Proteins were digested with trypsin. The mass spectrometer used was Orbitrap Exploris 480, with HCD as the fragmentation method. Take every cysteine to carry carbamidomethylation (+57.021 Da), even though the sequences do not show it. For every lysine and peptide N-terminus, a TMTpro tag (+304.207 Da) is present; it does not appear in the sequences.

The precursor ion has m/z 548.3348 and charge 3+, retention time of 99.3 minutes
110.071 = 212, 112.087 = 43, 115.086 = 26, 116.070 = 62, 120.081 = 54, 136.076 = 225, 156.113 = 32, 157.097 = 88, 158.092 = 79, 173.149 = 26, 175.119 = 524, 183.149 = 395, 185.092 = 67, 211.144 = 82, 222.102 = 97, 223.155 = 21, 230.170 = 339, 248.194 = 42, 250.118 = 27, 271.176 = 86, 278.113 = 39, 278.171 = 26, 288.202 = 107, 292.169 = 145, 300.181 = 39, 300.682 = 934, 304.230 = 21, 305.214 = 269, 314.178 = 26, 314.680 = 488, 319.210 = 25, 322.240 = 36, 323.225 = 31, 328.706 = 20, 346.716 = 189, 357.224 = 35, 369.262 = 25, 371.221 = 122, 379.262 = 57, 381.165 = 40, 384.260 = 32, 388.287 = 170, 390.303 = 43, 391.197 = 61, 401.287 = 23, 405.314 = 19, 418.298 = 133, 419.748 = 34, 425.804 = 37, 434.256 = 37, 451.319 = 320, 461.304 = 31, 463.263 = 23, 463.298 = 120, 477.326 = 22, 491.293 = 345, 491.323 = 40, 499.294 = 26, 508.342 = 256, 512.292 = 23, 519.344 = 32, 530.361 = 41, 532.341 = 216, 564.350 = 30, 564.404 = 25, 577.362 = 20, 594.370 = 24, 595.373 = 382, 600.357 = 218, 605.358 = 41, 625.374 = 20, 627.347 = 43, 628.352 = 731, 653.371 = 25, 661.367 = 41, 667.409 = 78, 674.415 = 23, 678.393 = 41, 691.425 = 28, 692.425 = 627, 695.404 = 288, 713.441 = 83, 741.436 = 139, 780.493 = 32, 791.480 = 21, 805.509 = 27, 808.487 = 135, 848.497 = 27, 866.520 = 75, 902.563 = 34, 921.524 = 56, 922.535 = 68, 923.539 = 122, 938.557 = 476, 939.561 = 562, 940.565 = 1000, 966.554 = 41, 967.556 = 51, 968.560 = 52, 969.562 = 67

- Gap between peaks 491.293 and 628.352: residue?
  A residue mass of 137.059, that of histidine (H), matches the observed gap of 137.059.

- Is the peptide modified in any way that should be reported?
  No, none to report.

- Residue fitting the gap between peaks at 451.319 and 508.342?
  The peaks are 57.023 apart, matching glycine (G) with residue mass 57.021.

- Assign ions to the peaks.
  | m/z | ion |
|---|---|
| 628.352 | b2 |
| 692.425 | y4 |
| 314.680 | b2++ |
| 595.373 | y3 |
| 491.293 | b1 |
| 451.319 | y1 |
| 305.214 | whole tag |
| 508.342 | y2 |
| 600.357 | a2 |
| 110.071 | imm. H |
| 346.716 | y4++ |
| 741.436 | b3 |
| 371.221 | b3++ |
| 463.298 | a1 |
| 713.441 | a3 |
| 419.748 | b4++ |
| 902.563 | y6 |
| 805.509 | y5 |
| 674.415 | y4-H2O |
| 577.362 | y3-H2O |

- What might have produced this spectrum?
  1) WHIPIPSGK [99%]